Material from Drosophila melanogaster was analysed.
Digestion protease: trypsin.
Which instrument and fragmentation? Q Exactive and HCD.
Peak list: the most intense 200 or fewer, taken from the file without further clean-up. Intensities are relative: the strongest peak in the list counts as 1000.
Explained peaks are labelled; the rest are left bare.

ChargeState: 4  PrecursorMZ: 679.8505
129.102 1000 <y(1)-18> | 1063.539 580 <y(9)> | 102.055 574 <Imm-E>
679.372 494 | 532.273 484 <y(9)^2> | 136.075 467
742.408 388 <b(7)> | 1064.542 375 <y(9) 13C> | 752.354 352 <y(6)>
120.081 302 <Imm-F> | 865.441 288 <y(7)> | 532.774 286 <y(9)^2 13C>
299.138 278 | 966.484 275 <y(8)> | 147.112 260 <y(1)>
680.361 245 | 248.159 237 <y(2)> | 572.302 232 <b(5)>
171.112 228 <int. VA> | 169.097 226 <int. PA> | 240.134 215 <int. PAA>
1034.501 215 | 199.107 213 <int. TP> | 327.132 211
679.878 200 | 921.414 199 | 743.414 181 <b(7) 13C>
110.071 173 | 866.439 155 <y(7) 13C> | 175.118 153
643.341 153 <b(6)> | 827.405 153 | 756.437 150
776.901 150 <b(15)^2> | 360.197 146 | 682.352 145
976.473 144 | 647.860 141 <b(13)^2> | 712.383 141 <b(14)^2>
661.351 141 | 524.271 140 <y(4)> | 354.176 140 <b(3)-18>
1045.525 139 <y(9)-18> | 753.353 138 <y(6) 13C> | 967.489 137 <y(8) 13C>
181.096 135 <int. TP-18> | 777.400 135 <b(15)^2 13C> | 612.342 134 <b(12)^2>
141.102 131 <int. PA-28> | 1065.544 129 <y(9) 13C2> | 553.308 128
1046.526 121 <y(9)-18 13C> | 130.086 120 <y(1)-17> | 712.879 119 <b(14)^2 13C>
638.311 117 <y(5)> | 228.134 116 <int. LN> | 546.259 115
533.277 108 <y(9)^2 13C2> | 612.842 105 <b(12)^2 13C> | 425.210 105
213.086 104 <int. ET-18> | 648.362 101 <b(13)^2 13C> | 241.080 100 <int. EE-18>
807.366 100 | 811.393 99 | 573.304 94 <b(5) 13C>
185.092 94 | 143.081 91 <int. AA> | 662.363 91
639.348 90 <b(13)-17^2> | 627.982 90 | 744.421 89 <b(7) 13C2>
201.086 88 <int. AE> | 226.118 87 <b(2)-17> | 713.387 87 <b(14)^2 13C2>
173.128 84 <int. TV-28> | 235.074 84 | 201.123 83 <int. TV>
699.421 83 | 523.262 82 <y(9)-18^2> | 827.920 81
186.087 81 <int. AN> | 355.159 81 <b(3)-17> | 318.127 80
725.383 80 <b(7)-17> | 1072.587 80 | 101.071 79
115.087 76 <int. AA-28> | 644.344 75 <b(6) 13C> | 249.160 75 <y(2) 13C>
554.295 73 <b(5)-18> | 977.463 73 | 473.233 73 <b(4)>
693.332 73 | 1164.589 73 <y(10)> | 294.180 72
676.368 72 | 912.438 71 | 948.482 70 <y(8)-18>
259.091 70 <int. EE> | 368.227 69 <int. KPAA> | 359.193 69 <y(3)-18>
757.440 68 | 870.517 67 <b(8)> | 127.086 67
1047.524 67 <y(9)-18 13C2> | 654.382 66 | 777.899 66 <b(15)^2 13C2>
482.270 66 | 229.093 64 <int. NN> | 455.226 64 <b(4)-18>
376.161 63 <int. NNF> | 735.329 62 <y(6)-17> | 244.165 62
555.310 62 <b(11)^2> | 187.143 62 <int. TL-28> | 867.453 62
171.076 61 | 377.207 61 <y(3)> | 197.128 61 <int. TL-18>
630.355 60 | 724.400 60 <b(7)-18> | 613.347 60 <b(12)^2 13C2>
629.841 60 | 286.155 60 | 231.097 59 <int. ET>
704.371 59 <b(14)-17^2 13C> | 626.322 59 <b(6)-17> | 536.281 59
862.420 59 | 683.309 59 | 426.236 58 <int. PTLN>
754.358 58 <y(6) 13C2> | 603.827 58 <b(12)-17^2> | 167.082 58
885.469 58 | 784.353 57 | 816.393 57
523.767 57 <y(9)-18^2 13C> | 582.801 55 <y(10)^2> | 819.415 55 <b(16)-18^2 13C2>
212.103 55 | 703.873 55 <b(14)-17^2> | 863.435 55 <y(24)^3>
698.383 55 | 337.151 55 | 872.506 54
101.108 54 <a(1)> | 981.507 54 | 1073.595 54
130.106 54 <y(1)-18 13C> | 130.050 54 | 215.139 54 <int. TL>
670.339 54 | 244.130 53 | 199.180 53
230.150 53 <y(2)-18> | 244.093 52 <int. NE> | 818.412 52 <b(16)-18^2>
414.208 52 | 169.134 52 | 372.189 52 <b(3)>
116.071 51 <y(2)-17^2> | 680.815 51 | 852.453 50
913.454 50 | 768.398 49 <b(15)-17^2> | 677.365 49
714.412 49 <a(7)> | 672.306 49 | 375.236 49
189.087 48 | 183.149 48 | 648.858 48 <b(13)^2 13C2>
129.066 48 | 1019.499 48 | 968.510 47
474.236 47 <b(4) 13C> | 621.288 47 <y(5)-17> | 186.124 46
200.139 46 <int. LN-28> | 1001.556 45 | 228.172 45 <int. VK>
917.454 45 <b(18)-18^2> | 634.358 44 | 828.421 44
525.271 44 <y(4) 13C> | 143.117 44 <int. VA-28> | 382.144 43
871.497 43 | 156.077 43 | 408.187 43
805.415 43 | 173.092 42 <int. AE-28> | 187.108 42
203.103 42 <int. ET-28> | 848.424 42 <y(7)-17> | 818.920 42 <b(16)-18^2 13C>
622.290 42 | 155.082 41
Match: KNETVAVKPAANAEETPTLNNFETK
ID confidence: 0.99
Chemical formula: C117H190N32O42
Theoretical neutral mass: 2715.3715 Da
Precursor mass error: +0.5 ppm
Share of listed intensity explained: 64%
Backbone bonds with an ion: 21 of 24
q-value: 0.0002
Organism: Drosophila melanogaster
Measured neutral mass: 2715.373 Da